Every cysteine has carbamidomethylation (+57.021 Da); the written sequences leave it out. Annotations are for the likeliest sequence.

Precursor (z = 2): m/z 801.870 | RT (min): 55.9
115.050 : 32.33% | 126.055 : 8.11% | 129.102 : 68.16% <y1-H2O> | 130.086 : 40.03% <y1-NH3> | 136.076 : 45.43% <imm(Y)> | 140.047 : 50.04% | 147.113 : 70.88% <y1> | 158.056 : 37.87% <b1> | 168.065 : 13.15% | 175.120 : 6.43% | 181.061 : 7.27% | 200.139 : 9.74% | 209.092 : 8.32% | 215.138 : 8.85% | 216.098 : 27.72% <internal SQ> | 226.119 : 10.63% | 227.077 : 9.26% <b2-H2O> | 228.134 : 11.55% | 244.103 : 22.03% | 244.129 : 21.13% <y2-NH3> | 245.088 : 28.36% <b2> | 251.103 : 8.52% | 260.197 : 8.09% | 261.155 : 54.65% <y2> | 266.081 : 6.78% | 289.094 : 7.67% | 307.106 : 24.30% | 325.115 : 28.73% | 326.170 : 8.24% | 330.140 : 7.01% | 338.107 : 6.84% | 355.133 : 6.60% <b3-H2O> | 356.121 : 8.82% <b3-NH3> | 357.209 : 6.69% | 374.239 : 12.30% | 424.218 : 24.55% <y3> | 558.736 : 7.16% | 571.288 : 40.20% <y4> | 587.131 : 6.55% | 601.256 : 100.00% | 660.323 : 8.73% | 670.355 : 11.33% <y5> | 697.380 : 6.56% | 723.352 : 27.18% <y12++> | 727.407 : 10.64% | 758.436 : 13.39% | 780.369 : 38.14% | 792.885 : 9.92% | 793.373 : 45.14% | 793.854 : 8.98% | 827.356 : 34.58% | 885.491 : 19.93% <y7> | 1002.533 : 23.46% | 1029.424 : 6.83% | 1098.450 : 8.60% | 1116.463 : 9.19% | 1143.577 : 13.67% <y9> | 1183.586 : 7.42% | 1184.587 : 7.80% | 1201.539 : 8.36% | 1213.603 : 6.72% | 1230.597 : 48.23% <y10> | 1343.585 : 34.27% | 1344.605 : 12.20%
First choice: [+43.0058]-NSQSEESKVFYNK, probable, 90%
Formula: C68H103N19O26
Bonds covered: 10 of 12
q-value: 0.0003
Protein: 14-3-3 domain-containing protein (NEMVEDRAFT_v1g104509, A7S4S2)
Protein's organism: Nematostella vectensis
Precursor neutral mass: 1601.725 Da

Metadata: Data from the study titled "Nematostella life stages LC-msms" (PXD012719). Source species: Nematostella vectensis. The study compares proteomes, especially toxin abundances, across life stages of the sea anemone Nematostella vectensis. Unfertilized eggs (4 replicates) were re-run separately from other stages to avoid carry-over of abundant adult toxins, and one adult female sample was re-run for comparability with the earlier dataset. The proteins were cleaved with trypsin. Run on Q Exactive, fragmented with HCD.